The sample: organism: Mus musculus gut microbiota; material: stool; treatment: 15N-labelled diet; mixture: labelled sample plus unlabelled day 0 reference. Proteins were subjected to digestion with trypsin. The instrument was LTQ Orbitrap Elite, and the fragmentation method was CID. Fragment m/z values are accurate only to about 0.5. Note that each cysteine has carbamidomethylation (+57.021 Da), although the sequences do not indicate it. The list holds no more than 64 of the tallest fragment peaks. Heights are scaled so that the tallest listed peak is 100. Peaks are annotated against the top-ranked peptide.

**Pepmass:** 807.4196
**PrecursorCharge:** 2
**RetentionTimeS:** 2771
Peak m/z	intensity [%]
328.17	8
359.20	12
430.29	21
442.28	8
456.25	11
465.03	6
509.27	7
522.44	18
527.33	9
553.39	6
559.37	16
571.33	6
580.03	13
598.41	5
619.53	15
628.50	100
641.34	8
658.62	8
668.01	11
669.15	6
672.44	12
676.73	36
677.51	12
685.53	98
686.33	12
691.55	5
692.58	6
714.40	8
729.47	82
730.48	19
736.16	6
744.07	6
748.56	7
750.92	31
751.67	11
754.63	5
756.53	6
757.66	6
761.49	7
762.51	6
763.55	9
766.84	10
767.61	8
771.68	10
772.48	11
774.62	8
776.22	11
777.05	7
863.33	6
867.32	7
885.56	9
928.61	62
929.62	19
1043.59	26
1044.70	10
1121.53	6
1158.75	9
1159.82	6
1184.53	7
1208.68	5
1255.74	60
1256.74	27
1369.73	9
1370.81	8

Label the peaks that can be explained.
359.20 is b3 or y3; 430.29 is y4; 456.25 is b4; 465.03 is y9++; 522.44 is y10++; 553.39 is b5-H2O; 559.37 is y5; 571.33 is b5; 580.03 is y11++; 619.53 is y12-H2O++ or b12-H2O++; 628.50 is y12++ or b12++; 672.44 is y6; 685.53 is y13++; 686.33 is b6; 729.47 is y7; 730.48 is y7 iso1; 750.92 is y14++; 867.32 is b8-H2O; 885.56 is b8; 928.61 is y9; 929.62 is y9 iso1; 1043.59 is y10; 1044.70 is y10 iso1; 1158.75 is y11; 1159.82 is y11 iso1; 1184.53 is b11; 1255.74 is y12; 1256.74 is y12 iso1; 1369.73 is y13; 1370.81 is y13 iso1

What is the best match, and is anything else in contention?
IMNPDDKAGLEAALR
ID confidence: confident

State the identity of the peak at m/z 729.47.
Peak m/z 729.47 -> y7: the last 7 residues (GLEAALR), charge 1+.